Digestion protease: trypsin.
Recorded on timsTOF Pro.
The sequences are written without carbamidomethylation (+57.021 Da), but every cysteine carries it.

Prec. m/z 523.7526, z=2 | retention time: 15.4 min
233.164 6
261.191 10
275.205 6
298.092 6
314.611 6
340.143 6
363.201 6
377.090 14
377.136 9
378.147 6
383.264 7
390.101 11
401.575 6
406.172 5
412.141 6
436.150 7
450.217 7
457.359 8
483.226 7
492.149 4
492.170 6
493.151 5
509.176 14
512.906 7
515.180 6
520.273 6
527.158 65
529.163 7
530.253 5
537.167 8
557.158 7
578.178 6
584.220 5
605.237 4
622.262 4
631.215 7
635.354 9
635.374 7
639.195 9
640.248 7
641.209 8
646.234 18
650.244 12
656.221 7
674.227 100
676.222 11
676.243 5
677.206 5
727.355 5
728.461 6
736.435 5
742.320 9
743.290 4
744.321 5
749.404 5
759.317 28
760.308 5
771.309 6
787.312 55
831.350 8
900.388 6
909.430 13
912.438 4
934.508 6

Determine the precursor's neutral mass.
From (m/z − 1.00728) × 2 we get 1045.491 Da.

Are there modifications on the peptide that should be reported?
No.

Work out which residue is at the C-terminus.
Lysine, i.e. K.

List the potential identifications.
HCNDFLIK
Confidence: confident
Not ruled out: none

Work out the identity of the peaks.
| m/z | ion |
|---|---|
| 298.092 | b2+ |
| 390.101 | int(CND) |
| 412.141 | b3+ |
| 527.158 | b4+ |
| 537.167 | int(CNDF) |
| 635.374 | y5+ |
| 646.234 | a5+ |
| 656.221 | b5-H2O+ |
| 674.227 | b5+ |
| 749.404 | y6+ |
| 759.317 | a6+ |
| 787.312 | b6+ |
| 900.388 | b7+ |
| 909.430 | y7+ |

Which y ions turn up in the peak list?
y5, y6 and y7.

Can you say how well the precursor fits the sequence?
With a calculated m/z of 523.7580, the error comes to -10.4 ppm.

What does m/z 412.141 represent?
Ion: b3+. m/z: 412.141. Corresponds to the first 3 residues (HCN), charge 1+.

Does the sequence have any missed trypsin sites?
Count: 0.